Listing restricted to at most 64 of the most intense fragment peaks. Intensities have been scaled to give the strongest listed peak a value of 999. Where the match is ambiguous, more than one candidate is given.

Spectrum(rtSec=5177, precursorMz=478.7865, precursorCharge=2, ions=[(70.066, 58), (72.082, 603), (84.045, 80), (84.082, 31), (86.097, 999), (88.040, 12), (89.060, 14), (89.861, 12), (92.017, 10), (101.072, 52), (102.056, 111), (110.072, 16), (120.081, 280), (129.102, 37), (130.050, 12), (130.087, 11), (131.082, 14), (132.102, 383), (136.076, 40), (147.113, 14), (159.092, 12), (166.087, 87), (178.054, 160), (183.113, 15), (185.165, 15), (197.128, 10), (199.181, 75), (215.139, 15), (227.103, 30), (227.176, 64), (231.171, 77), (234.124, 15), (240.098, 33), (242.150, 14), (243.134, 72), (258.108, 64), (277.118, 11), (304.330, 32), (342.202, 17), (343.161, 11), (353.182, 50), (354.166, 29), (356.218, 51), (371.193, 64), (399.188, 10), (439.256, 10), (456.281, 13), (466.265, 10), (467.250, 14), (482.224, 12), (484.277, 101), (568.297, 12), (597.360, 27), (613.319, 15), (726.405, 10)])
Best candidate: LLEQIEVL
Probability: 99%
Modified residues: none; Elemental formula: C44H77N9O14; Theoretical neutral mass: 955.5590 Da; Explained intensity: 74%; Cleavages seen: 6 of 7; Observed mass: 955.558 Da; Residues the ladder does not order: none
Peak labels: 72.08 -> immonium V, 84.05 -> immonium E-H2O, 86.10 -> immonium L/I, 101.07 -> immonium Q, 102.06 -> immonium E, 132.10 -> y1, 199.18 -> a2, 215.14 -> int. LE-CO, 227.18 -> b2, 231.17 -> y2, 240.10 -> int. EQ-H2O, 242.15 -> int. QI, 243.13 -> int. LE, 258.11 -> int. EQ, 342.20 -> y3-H2O, 353.18 -> int. LEQ-H2O, 356.22 -> b3, 371.19 -> int. LEQ, 456.28 -> a4, 466.27 -> b4-H2O, 467.25 -> b4-NH3, 484.28 -> b4, 597.36 -> b5, 726.41 -> b6

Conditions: Cleaved with trypsin. Spectra from Q Exactive.